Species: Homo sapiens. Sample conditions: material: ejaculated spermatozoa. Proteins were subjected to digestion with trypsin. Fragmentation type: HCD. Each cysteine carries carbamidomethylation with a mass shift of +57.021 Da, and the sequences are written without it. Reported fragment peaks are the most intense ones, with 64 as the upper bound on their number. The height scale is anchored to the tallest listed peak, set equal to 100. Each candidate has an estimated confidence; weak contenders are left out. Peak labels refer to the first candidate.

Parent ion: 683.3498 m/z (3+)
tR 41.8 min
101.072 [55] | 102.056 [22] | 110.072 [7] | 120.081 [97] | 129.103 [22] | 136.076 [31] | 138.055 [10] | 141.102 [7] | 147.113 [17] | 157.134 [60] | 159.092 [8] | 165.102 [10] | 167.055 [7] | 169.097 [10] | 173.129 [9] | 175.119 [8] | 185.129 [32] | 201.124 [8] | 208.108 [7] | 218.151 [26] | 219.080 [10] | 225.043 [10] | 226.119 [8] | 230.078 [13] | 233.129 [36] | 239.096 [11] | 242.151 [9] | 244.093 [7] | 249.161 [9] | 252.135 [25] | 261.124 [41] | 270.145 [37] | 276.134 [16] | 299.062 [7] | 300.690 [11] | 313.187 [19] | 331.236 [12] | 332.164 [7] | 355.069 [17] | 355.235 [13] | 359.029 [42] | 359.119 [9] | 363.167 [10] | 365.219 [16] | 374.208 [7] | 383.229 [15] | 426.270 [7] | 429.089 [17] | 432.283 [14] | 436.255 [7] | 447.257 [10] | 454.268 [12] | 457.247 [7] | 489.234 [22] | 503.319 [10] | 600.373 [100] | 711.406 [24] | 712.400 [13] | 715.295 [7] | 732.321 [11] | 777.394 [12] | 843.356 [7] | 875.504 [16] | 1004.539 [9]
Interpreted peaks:
147.113 y1
218.151 y2
331.236 y3
432.283 y4
503.319 y5
600.373 y6
300.690 y6²⁺
875.504 y8
1004.539 y9
185.129 b2
313.187 b3
129.103 y1-H2O
201.124 y2-NH3
711.406 y7-NH3
157.134 a2
141.102 internal PA-CO
169.097 internal PA
226.119 internal QP
230.078 internal DN
233.129 internal PY-CO
242.151 internal IQ
244.093 internal NE
252.135 internal PAT-H2O
261.124 internal PY
270.145 internal PAT
276.134 internal FQ
359.119 internal DNE
374.208 internal PYI
383.229 internal PATI
454.268 internal PATIA
489.234 internal PYID
732.321 internal PYIDNE
101.072 immonium Q
102.056 immonium E
120.081 immonium F
136.076 immonium Y
First choice: AIQPYIDNEEFQPATIAK
P(correct): 0.99
Modified residues: none | Share of listed intensity explained: 74% | Backbone bonds with an ion: 10 of 17 | Taxon: Homo sapiens | Precursor neutral mass: 2047.028 Da | Order not fixed by the main ion series: A1-I2, P4-E9, F11-Q12